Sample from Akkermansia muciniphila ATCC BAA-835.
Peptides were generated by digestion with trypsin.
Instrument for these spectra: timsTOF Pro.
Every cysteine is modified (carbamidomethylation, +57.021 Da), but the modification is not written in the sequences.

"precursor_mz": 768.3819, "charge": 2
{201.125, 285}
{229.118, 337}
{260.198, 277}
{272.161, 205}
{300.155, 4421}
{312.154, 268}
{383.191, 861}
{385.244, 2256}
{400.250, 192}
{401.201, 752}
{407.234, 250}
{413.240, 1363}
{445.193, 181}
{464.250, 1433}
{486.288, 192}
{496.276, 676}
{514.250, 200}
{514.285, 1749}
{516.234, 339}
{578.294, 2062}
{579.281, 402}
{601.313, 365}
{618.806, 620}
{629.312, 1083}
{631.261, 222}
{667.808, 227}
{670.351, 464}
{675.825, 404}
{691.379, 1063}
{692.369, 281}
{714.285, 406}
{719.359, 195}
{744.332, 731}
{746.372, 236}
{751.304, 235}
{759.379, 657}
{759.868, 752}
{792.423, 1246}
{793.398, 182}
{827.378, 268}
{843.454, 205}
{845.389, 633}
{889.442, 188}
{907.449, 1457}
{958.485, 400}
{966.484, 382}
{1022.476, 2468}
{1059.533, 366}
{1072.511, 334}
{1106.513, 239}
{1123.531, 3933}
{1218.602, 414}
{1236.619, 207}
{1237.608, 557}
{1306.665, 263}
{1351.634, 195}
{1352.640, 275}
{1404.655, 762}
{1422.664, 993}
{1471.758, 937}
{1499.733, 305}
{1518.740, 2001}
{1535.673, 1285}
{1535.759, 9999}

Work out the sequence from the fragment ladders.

The neutral mass is 1534.749 Da for the 2+ precursor at m/z 768.3819.

With water plus a proton (19.018) as the starting point, the y ladder from the C-terminus reads:
y2 260.198: +241.180 = a gap that could be K + L/I
y3 407.234: +147.036 = M(+15.99)
y4 464.250: +57.016 = G
y5 578.294: +114.044 = N
y6 691.379: +113.085 = L/I
y7 792.423: +101.044 = T
y8 907.449: +115.026 = D
y9 1022.476: +115.027 = D
y10 1123.531: +101.055 = T
y11 1236.619: +113.088 = L/I
y12 1351.634: +115.015 = D
y13 1422.664: +71.030 = A
From the final y ion to the full peptide (MH+): 113.09 = L/I

b ladder (N-terminus first), start = proton (1.007):
b? 300.155: +299.148 = a gap that could be L/I + W
b? 413.240: +113.085 = L/I
b? 514.285: +101.045 = T
b? 629.312: +115.027 = D
b? 744.332: +115.020 = D
b? 845.389: +101.057 = T
b? 958.485: +113.096 = L/I
b? 1072.511: +114.026 = N

So far the sequence reads LADLTDDTLNGM(ox)[241.180 Da], with masses in place of the unread parts. Leu and Ile weigh the same, so both are written L.

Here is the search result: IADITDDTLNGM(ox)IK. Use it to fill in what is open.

The gap of 241.180 is IK, calculated 241.179.
Total: 1534.755 Da calculated, 1534.749 Da from the precursor.

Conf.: near certain
Fragment assignments:
1535.759 prec
300.155 b3
1123.531 y10
1022.476 y9
385.244 a4
578.294 y5
514.285 b5
907.449 y8
464.250 y4
413.240 b4
792.423 y7
629.312 b6
691.379 y6
1422.664 y13
1404.655 y13-18
401.201 ADIT internal
759.868 prec-17(2+)
744.332 b7
496.276 b5-18
759.379 prec-18(2+)
845.389 b8
618.806 y11(2+)
1218.602 y11-18
958.485 b9
1059.533 y10-64
601.313 a6
229.118 DI internal
1072.511 b10
260.198 y2
1352.640 y12 isotope
827.378 b8-18
407.234 y3
1106.513 y10-17
667.808 y12-17(2+)
1236.619 y11
272.161 a3
843.454 y8-64
1351.634 y12
486.288 a5
889.442 y8-18
445.193 DITD internal